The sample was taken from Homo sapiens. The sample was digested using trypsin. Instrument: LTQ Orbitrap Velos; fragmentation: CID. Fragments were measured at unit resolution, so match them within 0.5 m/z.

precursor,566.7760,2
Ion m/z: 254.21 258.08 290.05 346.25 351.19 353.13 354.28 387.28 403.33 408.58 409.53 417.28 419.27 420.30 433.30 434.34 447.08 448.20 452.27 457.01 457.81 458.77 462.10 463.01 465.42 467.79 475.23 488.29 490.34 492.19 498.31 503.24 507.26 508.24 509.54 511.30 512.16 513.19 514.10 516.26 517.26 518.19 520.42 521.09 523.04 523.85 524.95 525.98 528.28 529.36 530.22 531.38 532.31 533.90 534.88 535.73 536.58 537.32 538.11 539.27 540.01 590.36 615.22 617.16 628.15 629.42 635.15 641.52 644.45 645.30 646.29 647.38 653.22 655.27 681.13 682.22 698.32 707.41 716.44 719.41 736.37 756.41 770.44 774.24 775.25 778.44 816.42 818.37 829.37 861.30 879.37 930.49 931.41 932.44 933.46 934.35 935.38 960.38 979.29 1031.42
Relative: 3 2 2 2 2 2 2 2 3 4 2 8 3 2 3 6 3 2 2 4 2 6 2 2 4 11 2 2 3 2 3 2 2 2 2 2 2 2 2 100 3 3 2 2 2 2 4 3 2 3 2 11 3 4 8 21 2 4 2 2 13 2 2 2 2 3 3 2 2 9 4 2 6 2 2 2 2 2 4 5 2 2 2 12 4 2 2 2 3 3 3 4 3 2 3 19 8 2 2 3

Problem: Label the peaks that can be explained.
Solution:
254.21 → y2
417.28 → y3
516.26 → y4
645.30 → y5
774.24 → y6
934.35 → y7
467.79 → y7^2
1031.42 → y8
617.16 → b5
879.37 → b7
861.30 → b7-H2O
960.38 → b8-H2O
517.26 → y4 M+1
646.29 → y5 M+1
775.25 → y6 M+1
935.38 → y7 M+1

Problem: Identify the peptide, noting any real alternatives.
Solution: {"TPC(+57.02)EEVYVK(+8.01)": 0.99}

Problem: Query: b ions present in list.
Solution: b5 and b7.

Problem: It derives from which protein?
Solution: Filamin-C (FLNC, Q14315), residues 2677 to 2685.

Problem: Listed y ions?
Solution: y2, y3, y4, y5, y6, y7 and y8.